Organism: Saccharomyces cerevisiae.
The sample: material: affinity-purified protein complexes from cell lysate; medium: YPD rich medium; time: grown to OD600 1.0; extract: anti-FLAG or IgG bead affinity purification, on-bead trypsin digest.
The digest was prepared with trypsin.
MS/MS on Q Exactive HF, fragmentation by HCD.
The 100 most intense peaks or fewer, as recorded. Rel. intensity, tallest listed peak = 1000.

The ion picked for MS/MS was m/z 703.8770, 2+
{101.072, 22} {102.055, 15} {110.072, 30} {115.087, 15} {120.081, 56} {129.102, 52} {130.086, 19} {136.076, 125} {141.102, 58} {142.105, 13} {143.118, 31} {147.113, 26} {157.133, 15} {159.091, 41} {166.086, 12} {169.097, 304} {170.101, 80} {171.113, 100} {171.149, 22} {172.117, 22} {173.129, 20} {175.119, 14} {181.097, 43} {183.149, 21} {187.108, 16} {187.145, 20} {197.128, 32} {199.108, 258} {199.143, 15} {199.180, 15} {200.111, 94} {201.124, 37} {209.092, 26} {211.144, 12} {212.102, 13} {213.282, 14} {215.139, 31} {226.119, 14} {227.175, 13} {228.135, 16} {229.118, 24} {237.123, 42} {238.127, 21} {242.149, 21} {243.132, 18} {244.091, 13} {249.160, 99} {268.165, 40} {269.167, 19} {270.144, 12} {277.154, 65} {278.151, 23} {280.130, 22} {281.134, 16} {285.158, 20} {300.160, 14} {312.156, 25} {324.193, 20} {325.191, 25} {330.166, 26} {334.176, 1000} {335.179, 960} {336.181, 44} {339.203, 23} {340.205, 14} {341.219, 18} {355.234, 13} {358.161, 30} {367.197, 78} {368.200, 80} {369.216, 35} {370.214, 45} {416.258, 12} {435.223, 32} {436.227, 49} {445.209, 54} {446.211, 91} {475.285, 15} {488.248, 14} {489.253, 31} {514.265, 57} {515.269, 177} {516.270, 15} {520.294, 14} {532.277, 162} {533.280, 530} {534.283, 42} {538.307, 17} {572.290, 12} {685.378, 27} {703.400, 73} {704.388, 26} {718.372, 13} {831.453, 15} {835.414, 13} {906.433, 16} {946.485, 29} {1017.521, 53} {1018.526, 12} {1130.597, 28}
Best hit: YLIADLNENTLK
Reliability: very likely
Modified residues: none; Chemical formula: C63H103N15O21; Calculated monoisotopic mass: 1405.7453 Da; Explained intensity: 9%; Cleavages seen: 7 of 11; From protein: Spindle assembly checkpoint component MAD1 (MAD1, P40957); Observed mass: 1405.739 Da; Stretches of unproven order: Y1-L2, N7-E8, N9-L11
Interpreted peaks:
136.08  imm. Y
249.16  a2
277.15  b2
1017.52  y9
129.10  y1-H2O
946.49  y8
1130.60  y10
147.11  y1
130.09  y1-NH3
102.06  imm. E
475.29  y4
831.45  y7
718.37  y6
1018.53  y9 isotope